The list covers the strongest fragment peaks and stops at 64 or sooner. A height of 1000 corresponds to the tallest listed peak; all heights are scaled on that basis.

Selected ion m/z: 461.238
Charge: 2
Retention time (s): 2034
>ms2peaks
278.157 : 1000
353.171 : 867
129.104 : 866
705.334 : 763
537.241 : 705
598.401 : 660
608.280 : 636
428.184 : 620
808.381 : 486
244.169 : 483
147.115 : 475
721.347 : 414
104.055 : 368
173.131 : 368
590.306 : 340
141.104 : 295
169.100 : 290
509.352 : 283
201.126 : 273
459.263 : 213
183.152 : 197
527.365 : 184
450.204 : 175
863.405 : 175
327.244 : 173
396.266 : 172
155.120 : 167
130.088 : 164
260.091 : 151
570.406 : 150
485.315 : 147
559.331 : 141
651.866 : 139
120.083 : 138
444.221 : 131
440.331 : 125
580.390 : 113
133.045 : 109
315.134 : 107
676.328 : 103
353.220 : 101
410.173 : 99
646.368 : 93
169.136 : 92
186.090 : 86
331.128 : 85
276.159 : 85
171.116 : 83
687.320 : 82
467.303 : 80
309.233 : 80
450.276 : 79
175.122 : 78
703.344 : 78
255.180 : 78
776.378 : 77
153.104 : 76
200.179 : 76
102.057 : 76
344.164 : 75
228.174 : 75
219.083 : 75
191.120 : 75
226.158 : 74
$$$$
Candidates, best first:
  LSMMSQPK (99%)
Modified residues: none; Theoretical neutral mass: 920.4460 Da; Intensity explained: 30%; Order not shown by the fragments: S5-Q6
What each peak is: 147.115 y1+, 244.169 y2+, 459.263 y4+, 590.306 y5+, 721.347 y6+, 808.381 y7+, 201.126 b2+, 129.104 y1-H2O+, 130.088 y1-NH3+, 226.158 y2-H2O+, 173.131 a2+, 104.055 M immonium

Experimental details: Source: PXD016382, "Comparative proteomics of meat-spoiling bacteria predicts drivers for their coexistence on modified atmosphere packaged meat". Conditions of this sample: material: bacterial cells; medium: meat simulation medium; time: exponential growth phase. The peptides result from digestion with trypsin. MS2 spectra: HCD, acquired on Q Exactive HF-X.